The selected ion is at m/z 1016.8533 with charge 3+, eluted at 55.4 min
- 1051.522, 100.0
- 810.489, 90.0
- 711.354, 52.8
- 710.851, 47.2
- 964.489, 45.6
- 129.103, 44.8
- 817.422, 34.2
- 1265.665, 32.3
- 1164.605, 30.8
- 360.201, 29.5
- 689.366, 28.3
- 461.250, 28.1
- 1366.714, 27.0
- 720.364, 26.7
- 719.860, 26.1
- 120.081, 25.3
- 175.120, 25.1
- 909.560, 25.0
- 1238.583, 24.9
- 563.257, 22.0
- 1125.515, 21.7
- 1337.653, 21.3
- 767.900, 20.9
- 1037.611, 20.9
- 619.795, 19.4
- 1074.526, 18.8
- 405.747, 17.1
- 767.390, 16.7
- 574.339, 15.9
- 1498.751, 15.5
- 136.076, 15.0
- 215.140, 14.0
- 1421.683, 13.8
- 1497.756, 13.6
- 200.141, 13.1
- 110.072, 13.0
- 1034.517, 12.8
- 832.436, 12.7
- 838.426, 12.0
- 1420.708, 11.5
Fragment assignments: 175.120 is y1 +R, 360.201 is y3 +GQ, 461.250 is y4 +T, 574.339 is y5 +L, 689.366 is y6 +D, 817.422 is y7 +Q, 964.489 is y8 +F, 1051.522 is y9 +S, 1164.605 is y10 +L, 1265.665 is y11 +T, 1366.714 is y12 +T, 1497.756 is y13 +M, 838.426 is b8, 1125.515 is b11 +GDD, 563.257 is b11 2+, 1238.583 is b12 +L, 619.795 is b12 2+, 1337.653 is b13 +V, 719.860 is b14 2+ +T, 1420.708 is b14-H2O, 1421.683 is b14-NH3, 710.851 is b14-H2O 2+, 711.354 is b14-NH3 2+, 767.390 is b15-H2O 2+, 767.900 is b15-NH3 2+, 1034.517 is b20-NH3 2+, 215.140 is int(TI), 110.072 is imm. H, 120.081 is imm. F, 720.364 is b14 2+ 13C, 1498.751 is y13 13C
Proposed sequence: LSAMHGQLGDDLVTIMTTLSFQDLTGQR (prob. 0.99)
Elemental formula: C130H214N36O44S2; Theoretical neutral mass: 3047.5056 Da; Cleavages seen: 17 of 27; From protein: Chemotaxis protein CheZ, putative (DVU_1458, Q72C26); Location: 139-166; Organism: Nitratidesulfovibrio vulgaris; Precursor neutral mass: 3047.538 Da; Residues the ladder does not order: L1-L8, G9-D11, G26-Q27

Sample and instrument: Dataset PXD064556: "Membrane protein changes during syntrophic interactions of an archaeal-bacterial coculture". Species in the dataset: Nitratidesulfovibrio vulgaris str. Hildenborough and Methanococcus maripaludis S2. Experimental condition: material: whole cells; medium: CCMA medium, anaerobic, 37 °C; time: stationary phase. Proteins were subjected to digestion with trypsin. Spectra were acquired by HCD fragmentation; the instrument was Orbitrap Exploris 480.